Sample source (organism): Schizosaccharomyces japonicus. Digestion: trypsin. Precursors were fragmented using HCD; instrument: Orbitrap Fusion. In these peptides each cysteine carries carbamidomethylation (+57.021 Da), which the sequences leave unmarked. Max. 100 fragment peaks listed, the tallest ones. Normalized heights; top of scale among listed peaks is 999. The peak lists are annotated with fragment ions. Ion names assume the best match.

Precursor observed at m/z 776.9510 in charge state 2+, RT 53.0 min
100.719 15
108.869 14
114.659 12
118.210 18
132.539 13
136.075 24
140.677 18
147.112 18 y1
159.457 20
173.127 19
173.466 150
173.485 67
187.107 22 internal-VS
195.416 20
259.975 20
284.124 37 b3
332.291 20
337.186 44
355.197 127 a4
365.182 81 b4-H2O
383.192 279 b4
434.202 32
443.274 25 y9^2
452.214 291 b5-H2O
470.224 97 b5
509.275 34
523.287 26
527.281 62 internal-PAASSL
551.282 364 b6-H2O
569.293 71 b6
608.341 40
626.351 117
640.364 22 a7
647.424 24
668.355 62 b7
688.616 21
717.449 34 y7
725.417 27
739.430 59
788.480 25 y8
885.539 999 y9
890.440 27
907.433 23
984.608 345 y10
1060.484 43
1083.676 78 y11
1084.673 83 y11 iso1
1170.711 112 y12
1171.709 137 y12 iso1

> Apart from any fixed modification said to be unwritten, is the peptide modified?
Yes. The peptide carries the following: cyclisation to pyroglutamate on the N-terminus.

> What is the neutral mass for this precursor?
Result 1551.887 Da; calc: (m/z − 1.00728) × 2.

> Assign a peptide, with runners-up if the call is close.
(pyro)-QATVSVVPAASSLVIK
Reliability: high
Runners-up: none

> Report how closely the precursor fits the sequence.
Referenced to the computed m/z of 776.9509, the error is +0.2 ppm.

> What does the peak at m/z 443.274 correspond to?
You are looking at y9^2 at m/z 443.274, which corresponds to the last 9 residues (PAASSLVIK), charge 2+.

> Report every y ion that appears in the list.
y1, y7, y8, y9, y10, y11 and y12.